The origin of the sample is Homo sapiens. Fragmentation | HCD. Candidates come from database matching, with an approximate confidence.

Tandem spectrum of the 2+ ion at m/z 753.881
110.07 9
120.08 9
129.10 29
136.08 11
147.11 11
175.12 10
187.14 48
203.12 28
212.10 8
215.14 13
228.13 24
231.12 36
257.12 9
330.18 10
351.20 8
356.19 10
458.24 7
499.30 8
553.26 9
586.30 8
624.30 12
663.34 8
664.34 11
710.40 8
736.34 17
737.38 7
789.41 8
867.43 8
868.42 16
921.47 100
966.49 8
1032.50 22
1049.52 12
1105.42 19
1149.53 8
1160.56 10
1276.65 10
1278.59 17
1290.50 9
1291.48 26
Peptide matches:
- MVVQQPSLASDFGK | 99%
Molecular formula: C66H107N17O21S; Theoretical neutral mass: 1505.7548 Da; Share of listed intensity explained: 58%; Bond coverage: 9 of 13; Protein match: Suppressor of cytokine signaling 6 (SOCS6, O14544); Protein's organism: Homo sapiens
Fragment ions: y1 147.11 | y3 351.20 | y5 553.26 | y6 624.30 | y7 737.38 | y9 921.47 | y10 1049.52 | y12 1276.65 | b2 231.12 | b3 330.18 | b4 458.24 | b5 586.30 | y1-H2O 129.10 | y10-NH3 1032.50 | y11-NH3 1160.56 | a2 203.12 | VQ internal 228.13 | QQ internal 257.12 | VQQ internal 356.19 | imm(F) 120.08